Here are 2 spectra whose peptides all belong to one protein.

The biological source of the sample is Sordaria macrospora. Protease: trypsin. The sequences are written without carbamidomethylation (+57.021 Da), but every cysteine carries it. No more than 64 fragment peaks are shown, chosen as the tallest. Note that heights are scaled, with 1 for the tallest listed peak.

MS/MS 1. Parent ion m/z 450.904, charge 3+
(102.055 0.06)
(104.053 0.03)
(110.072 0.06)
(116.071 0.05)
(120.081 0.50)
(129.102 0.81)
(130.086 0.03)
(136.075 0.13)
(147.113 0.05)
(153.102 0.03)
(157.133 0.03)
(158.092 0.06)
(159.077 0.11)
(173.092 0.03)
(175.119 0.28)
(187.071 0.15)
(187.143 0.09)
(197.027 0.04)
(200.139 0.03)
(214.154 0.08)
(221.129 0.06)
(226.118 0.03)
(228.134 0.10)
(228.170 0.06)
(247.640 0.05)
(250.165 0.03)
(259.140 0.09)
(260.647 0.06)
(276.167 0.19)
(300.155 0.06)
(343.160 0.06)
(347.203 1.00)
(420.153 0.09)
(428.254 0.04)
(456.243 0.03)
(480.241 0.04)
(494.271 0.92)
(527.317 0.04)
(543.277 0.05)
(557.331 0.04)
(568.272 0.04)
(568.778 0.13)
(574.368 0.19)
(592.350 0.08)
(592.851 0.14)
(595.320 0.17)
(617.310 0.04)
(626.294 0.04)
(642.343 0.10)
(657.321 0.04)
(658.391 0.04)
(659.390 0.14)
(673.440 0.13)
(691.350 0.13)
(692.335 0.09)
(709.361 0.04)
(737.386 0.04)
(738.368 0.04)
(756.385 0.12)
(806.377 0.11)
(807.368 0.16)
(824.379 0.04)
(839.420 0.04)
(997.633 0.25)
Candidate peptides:
  VKDALDNTFATR | 0.95
Peak assignments: y1 175.119, y2 276.167, y3 347.203, y4 494.271, y4^2 247.640, y5 595.320, y6 709.361, b2 228.170, b5 527.317, b6 642.343, b7 756.385, y1-NH3 158.092, y2-NH3 259.140, y6-H2O 691.350, y6-NH3 692.335, y7-H2O 806.377, y7-NH3 807.368, y11-H2O^2 617.310, b8-H2O 839.420, internal DA-CO 159.077, internal AT 173.092, internal DA 187.071, internal DAL 300.155, internal LDN 343.160, imm F 120.081

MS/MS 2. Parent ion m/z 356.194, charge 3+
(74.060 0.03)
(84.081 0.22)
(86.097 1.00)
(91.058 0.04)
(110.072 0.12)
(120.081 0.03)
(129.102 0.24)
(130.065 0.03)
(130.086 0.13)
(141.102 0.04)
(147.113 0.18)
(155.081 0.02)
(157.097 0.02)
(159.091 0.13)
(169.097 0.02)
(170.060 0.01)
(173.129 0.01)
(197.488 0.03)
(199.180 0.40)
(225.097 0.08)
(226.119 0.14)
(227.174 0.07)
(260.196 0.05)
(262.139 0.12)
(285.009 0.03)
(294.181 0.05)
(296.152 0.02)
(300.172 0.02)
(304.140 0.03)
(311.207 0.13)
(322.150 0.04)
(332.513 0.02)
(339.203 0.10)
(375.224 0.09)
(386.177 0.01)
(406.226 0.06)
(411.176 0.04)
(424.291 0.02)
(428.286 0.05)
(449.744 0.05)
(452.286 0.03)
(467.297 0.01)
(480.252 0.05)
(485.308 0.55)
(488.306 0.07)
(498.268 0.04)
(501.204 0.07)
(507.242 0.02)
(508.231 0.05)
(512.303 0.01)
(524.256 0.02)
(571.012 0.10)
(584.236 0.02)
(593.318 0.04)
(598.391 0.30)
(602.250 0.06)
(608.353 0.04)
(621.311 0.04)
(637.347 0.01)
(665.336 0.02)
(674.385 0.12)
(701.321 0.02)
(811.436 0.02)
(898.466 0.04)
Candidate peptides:
  APSHWLLDK | 0.99
Peak assignments: y1 147.113, y1^2 74.060, y2 262.139, y3 375.224, y4 488.306, y5 674.385, y6^2 406.226, y7^2 449.744, y8^2 498.268, y8^3 332.513, b2 169.097, y1-H2O 129.102, y1-NH3 130.086, a2 141.102, internal PSH-H2O 304.140, internal PSH 322.150, internal SHW 411.176, internal PSHW 508.231, internal PSHWL 621.311, imm K-NH3 84.081, imm L/I 86.097, imm H 110.072, imm W 159.091

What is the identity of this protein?
40S ribosomal protein S4 (SMACR_05267, A0A8S9A292).

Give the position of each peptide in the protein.
APSHWLLDK (14-22), VKDALDNTFATR (210-221).

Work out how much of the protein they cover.
That is 21 of 261 residues, so 8%.